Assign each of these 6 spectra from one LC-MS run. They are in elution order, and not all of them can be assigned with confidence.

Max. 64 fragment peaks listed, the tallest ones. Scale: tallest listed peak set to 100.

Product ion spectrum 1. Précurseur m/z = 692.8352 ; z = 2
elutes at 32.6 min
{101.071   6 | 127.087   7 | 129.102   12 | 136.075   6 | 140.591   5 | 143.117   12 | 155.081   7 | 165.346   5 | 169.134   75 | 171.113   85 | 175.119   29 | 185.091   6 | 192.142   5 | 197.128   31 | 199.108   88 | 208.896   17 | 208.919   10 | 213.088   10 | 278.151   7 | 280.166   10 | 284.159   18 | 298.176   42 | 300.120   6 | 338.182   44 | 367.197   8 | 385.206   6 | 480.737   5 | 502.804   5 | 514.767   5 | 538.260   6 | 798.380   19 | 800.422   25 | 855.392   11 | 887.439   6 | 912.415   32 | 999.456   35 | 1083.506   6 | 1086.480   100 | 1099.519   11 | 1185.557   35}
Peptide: SPLSAGPSPC[+57.0215]ASPR at M+1
ID confidence: 55%
Other candidates: none of these (45%)
Observed mass: 1383.656 Da (M+1 peak)
Peak annotations: 175.12 (y1), 999.46 (y10), 1086.48 (y11), 185.09 (b2), 298.18 (b3), 385.21 (b4), 280.17 (b3-H2O), 367.20 (b4-H2O)

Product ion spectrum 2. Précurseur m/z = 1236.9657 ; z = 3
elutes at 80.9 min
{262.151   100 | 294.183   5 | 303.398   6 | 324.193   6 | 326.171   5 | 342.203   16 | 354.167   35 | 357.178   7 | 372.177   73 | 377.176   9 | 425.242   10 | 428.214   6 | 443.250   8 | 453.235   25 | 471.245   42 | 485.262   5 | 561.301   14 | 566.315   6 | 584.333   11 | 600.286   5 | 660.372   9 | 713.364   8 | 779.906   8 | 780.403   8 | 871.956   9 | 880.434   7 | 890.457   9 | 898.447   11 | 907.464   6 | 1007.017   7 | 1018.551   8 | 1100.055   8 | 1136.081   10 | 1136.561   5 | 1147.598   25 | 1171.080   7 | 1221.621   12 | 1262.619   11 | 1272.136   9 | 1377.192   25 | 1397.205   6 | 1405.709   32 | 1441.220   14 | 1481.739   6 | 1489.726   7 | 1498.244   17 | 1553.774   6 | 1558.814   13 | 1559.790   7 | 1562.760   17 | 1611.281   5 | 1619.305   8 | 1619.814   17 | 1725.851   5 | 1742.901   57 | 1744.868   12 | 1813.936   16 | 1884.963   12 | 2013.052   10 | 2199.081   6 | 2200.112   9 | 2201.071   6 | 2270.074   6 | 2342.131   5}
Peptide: EIEVLENAGPLTTAAGEGAAAPSPAKDEKTEVALDSR at M+1
ID confidence: 99%
Formula: C157H259N43O60; Backbone bonds with an ion: 24 of 36; Protein: Paralemmin-1 (PALM, A0ABI8A3Z7); Observed mass: 3707.875 Da (M+1 peak)
Peak annotations: 262.15 (y2), 377.18 (y3), 561.30 (y5), 660.37 (y6), 890.46 (y8), 1018.55 (y9), 1147.60 (y10), 1262.62 (y11), 1558.81 (y14), 779.91 (y14^2), 1742.90 (y16), 871.96 (y16^2), 1813.94 (y17), 907.46 (y17^2), 1884.96 (y18), 2013.05 (y20), 1007.02 (y20^2), 2199.08 (y22), 1100.06 (y22^2), 1171.08 (y24^2), 1221.62 (y25^2), 1272.14 (y26^2), 1377.19 (y28^2), 1405.71 (y29^2), 1441.22 (y30^2), 1498.24 (y31^2), 1562.76 (y32^2), 1619.31 (y33^2), 372.18 (b3), 471.25 (b4), 584.33 (b5), 713.36 (b6), 898.45 (b8), 1725.85 (y16-NH3), 1397.21 (y29-NH3^2), 1489.73 (y31-NH3^2), 1553.77 (y32-H2O^2), 354.17 (b3-H2O), 453.24 (b4-H2O), 566.32 (b5-H2O), 880.43 (b8-H2O), 443.25 (a4), 324.19 (int(IEV-H2O)), 342.20 (int(IEV)), 357.18 (int(LEN)), 428.21 (int(LENA)), 780.40 (y14^2 iso1), 1619.81 (y33^2 iso1)

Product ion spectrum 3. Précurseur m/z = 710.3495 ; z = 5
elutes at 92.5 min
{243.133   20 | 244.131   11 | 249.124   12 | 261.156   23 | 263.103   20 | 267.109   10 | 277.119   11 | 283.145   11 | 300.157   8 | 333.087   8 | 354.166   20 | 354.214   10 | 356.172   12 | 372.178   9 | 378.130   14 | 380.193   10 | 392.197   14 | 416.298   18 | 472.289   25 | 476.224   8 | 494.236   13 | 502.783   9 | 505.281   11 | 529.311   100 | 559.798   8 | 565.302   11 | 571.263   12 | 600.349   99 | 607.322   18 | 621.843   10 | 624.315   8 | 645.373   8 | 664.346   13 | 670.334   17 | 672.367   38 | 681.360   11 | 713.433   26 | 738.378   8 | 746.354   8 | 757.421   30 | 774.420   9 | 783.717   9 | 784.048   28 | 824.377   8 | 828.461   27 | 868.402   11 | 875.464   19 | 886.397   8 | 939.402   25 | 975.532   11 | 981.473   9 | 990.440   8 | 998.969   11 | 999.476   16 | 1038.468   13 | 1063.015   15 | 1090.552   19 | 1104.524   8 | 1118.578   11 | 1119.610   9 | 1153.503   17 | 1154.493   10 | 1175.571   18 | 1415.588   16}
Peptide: FAHTNVESLVNKYDDN[+0.9840]GEGITLFRPSHLMNK
ID confidence: 85%
Other candidates: none of these (15%)
Formula: C156H239N43O50S; Backbone bonds with an ion: 11 of 30; Protein: Protein disulfide-isomerase (PDIA3, A0ABI8ACP4); Observed mass: 3546.711 Da
Peak annotations: 261.16 (y2), 392.20 (y3), 505.28 (y4), 565.30 (y9^2), 621.84 (y10^2), 672.37 (y11^2), 757.42 (y13^2), 1104.52 (y19^2), 356.17 (b3), 571.26 (b5), 670.33 (b6), 244.13 (y2-NH3), 868.40 (b8-H2O), 981.47 (b9-H2O), 300.16 (int(EGI))

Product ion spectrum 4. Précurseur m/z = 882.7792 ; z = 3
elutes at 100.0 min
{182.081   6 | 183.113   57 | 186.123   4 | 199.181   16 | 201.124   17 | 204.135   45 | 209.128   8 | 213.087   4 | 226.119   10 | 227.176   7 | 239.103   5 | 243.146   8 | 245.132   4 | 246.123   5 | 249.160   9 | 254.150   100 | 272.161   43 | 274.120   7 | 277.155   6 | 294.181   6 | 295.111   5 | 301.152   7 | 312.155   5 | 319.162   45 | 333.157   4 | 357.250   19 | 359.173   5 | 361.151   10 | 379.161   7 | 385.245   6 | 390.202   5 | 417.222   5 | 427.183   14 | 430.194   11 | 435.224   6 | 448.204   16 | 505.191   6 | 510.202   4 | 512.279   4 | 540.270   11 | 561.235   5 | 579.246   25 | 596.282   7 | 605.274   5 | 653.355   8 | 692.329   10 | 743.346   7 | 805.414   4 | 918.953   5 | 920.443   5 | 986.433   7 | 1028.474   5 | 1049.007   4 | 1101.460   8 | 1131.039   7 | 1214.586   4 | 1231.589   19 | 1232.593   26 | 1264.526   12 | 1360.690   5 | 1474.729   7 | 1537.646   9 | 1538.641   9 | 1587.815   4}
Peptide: SHRHSLSLMLQ[+0.9840]LPFFTGMLEDGK at M+1
ID confidence: 30%
Other candidates: SHRHSLSLMLQLPFFTGMLEDGK at M+2 (25%); none of these (45%)
Either deamidation, or the instrument picked a heavier isotope.
Observed mass: 2645.316 Da (M+1 peak)
Peak annotations under the best match: 204.14 (y2), 319.16 (y3), 448.20 (y4), 692.33 (y6), 805.41 (b7), 186.12 (y2-H2O), 301.15 (y3-H2O), 430.19 (y4-H2O)

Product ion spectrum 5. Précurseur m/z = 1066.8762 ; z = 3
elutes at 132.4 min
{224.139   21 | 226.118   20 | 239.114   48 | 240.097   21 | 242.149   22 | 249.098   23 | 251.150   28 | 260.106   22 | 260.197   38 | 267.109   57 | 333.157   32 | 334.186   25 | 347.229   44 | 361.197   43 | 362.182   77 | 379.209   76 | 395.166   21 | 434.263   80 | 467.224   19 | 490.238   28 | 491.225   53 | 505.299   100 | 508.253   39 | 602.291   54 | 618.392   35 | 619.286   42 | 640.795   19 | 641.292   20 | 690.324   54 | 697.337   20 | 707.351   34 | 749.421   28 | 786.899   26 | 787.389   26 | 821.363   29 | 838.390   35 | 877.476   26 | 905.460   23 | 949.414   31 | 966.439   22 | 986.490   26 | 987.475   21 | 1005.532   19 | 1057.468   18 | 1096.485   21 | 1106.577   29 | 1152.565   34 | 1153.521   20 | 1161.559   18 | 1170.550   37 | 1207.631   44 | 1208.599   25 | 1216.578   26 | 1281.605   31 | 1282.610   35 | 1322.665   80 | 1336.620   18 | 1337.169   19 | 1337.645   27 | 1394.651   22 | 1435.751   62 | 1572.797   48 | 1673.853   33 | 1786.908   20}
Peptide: QLHEQAMQFGQLLTHLDTTQQMIASSLK at M+1
ID confidence: 65%
Other candidates: QLHEQAMQFGQ[+0.9840]LLTHLDTTQQMIASSLK (15%); none of these (20%)
Either deamidation, or the instrument picked a heavier isotope.
Protein: Dynactin subunit 2 (DCTN2, A0ABI7YXV2); Observed mass: 3197.607 Da (M+1 peak)
Peak annotations under the best match: 260.20 (y2), 347.23 (y3), 434.26 (y4), 505.30 (y5), 618.39 (y6), 749.42 (y7), 877.48 (y8), 1005.53 (y9), 1106.58 (y10), 1207.63 (y11), 1322.67 (y12), 1435.75 (y13), 1572.80 (y14), 786.90 (y14^2), 1673.85 (y15), 1786.91 (y16), 242.15 (b2), 379.21 (b3), 508.25 (b4), 707.35 (b6), 838.39 (b7), 966.44 (b8), 1170.55 (b10), 1337.17 (y24-NH3^2), 224.14 (b2-H2O), 361.20 (b3-H2O), 362.18 (b3-NH3), 490.24 (b4-H2O), 491.23 (b4-NH3), 619.29 (b5-NH3), 690.32 (b6-NH3), 821.36 (b7-NH3), 949.41 (b8-NH3), 1096.49 (b9-NH3), 1153.52 (b10-NH3), 640.80 (b11-H2O^2), 641.29 (b11-NH3^2), 1394.65 (b12-NH3), 697.34 (b12-H2O^2), 987.48 (b17-NH3^2), 1152.57 (b20-NH3^2), 1216.58 (b21-NH3^2), 1281.61 (b22-H2O^2), 239.11 (int(TH)), 249.10 (int(HE-H2O)), 251.15 (int(LH)), 260.11 (int(MQ)), 267.11 (int(HE)), 333.16 (int(QFG)), 395.17 (int(HEQ)), 467.22 (int(THLD))

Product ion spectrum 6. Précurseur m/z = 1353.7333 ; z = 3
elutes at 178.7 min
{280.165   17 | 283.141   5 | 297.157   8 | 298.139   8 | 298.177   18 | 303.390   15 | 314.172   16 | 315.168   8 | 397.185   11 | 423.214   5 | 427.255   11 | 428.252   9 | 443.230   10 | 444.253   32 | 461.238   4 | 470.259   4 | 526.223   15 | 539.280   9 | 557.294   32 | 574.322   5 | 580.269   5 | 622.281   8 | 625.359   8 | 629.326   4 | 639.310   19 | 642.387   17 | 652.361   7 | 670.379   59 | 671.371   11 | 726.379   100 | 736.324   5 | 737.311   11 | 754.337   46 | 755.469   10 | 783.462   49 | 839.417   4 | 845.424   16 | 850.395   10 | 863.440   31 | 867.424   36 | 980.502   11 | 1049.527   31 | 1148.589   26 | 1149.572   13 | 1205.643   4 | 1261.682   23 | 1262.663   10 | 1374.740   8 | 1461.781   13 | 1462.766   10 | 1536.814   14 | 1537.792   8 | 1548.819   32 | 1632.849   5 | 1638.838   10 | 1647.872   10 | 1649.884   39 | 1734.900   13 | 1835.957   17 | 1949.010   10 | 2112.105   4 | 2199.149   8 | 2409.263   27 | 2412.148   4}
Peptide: DKAELILPNGQEIDIPISYLTSVSSLIVWHPANPAEK at M+1
ID confidence: 85%
Other candidates: DKAELILPN[+0.9840]GQEIDIPISYLTSVSSLIVWHPANPAEK (10%)
Either deamidation, or the instrument picked a heavier isotope.
Formula: C185H293N45O57; Backbone bonds with an ion: 21 of 36; Protein: Microtubule associated protein 1B (MAP1B, A0ABI7Y8G7); Observed mass: 4058.178 Da (M+1 peak)
Peak annotations under the best match: 444.25 (y4), 629.33 (y6), 726.38 (y7), 863.44 (y8), 1049.53 (y9), 1148.59 (y10), 1261.68 (y11), 1374.74 (y12), 1461.78 (y13), 1548.82 (y14), 1647.87 (y15), 1734.90 (y16), 1835.96 (y17), 2112.11 (y19), 2199.15 (y20), 2409.26 (y22), 315.17 (b3), 557.29 (b5), 670.38 (b6), 783.46 (b7), 1536.81 (b14), 1649.88 (b15), 845.42 (y8-H2O), 423.21 (y8-H2O^2), 297.16 (b3-H2O), 298.14 (b3-NH3), 539.28 (b5-H2O), 652.36 (b6-H2O), 1632.85 (b15-NH3), 642.39 (a6), 755.47 (a7), 280.17 (int(PIS-H2O)), 283.14 (int(PAN)), 298.18 (int(PIS)), 314.17 (int(AEL)), 397.19 (int(PNGQ)), 427.26 (int(AELI)), 461.24 (int(PISY)), 526.22 (int(PNGQE)), 574.32 (int(PISYL)), 580.27 (int(PANPAE)), 639.31 (int(PNGQEI))

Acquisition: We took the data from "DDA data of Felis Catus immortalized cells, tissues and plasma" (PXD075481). Organism(s): Felis catus. Proteolysis: trypsin. Precursors were fragmented using HCD; instrument: Q Exactive HF.